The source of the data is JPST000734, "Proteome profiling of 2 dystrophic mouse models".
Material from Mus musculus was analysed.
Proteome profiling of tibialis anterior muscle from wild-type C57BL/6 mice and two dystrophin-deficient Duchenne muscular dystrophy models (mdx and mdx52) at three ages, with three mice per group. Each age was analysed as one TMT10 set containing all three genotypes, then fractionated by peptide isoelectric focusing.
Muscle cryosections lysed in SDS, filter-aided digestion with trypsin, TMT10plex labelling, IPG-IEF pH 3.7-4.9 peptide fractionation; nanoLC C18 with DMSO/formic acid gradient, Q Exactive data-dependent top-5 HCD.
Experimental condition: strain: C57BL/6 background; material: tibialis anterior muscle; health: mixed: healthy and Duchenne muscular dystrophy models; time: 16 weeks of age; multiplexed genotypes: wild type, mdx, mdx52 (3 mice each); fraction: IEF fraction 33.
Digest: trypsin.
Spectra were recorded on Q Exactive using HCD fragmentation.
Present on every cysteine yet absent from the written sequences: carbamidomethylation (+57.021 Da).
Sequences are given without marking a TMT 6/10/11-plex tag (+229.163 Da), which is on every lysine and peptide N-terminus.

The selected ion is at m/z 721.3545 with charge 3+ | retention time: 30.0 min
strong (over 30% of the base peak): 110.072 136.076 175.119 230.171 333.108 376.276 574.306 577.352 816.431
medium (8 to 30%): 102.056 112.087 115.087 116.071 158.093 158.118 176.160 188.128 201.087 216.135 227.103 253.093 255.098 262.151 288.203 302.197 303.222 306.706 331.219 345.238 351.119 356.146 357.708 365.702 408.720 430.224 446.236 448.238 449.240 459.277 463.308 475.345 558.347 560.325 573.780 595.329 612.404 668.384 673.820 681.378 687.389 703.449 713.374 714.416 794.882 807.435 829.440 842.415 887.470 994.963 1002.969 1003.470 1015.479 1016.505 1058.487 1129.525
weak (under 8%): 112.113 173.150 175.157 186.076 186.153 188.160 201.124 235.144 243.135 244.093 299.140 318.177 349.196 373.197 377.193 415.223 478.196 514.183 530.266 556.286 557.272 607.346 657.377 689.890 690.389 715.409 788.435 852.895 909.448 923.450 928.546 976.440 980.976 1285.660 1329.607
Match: TQDIEAEASEERQQE[Methyl]R
Est. probability: 80%
Runners-up: TQDIEAEASEER[Methyl]QQER (prob. 5%)
Positional isomers that this scan does not fully resolve.
Protein's organism: Mus musculus | Observed mass: 2161.042 Da
Fragment ions for the first candidate:
102.056 → imm(E)
112.087 → imm(R-NH3)
158.093 → y1-NH3
175.119 → y1
230.171 → whole tag
303.222 → a1
318.177 → y2
331.219 → b1
365.702 → y5++
430.224 → y6++
446.236 → y3
459.277 → b2
556.286 → y4-H2O
573.780 → y9++
574.306 → b3
673.820 → y11++
687.389 → b4
713.374 → y5-NH3
788.435 → a5
794.882 → b12++
816.431 → b5
842.415 → y6-NH3
887.470 → b6
1016.505 → b7
1058.487 → y8-NH3
1129.525 → y9-NH3
1329.607 → y11-NH3